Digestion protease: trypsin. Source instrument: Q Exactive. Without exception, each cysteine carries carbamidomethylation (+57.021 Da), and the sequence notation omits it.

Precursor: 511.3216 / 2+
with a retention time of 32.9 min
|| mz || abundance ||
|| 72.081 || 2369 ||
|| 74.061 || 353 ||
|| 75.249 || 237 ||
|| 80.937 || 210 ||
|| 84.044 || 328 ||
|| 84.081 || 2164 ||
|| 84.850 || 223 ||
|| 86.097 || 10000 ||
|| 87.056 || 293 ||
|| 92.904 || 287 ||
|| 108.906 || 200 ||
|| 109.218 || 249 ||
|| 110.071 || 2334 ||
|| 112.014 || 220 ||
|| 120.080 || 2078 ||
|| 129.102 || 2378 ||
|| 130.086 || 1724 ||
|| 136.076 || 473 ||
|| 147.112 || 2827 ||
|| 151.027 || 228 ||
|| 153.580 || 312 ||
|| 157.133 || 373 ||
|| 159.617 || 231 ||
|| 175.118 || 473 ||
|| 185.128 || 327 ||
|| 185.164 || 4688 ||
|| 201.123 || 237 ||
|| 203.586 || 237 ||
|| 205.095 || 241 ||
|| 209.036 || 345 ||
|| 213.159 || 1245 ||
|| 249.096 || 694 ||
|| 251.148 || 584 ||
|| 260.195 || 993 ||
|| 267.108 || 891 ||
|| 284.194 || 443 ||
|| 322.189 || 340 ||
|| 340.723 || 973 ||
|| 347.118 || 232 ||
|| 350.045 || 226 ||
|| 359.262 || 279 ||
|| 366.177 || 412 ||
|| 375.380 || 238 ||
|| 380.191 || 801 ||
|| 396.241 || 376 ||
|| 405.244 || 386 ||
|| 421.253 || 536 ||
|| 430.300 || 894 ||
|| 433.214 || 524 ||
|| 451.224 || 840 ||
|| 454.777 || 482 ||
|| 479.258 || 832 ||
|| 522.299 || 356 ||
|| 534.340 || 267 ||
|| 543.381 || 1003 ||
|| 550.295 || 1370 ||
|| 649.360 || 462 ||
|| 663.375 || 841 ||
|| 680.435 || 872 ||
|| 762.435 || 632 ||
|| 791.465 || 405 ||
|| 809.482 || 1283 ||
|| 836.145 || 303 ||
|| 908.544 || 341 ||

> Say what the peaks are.
147.112 y1 +K; 260.195 y2 +L; 359.262 y3 +V; 430.300 y4 +A; 543.381 y5 +L; 680.435 y6 +H; 340.723 y6²⁺; 809.482 y7 +E; 405.244 y7²⁺; 908.544 y8 +V; 454.777 y8²⁺; 213.159 b2 +IV; 479.258 b4 +EH; 663.375 b6 +LA; 762.435 b7 +V; 129.102 y1-H2O; 130.086 y1-NH3; 791.465 y7-H2O; 396.241 y7-H2O²⁺; 185.164 a2; 157.133 internal LA-CO; 185.128 internal LA; 249.096 internal EH-H2O; 251.148 internal HL; 267.108 internal EH; 284.194 internal LAV; 366.177 internal VEH; 380.191 internal EHL; 421.253 internal HLAV; 451.224 internal EHLA; 72.081 immonium V; 84.044 immonium E-H2O; 84.081 immonium K-NH3; 86.097 immonium L/I; 110.071 immonium H

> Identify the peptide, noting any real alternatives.
IVEHLAVLK
Assignment confidence: almost certain
Also possible: none in contention

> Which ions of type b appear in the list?
b2, b4, b6 and b7.

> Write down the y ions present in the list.
y1, y2, y3, y4, y5, y6, y7 and y8.

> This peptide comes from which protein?
Lon protease (lon, A0A0K2GCP9), residues 335 to 343.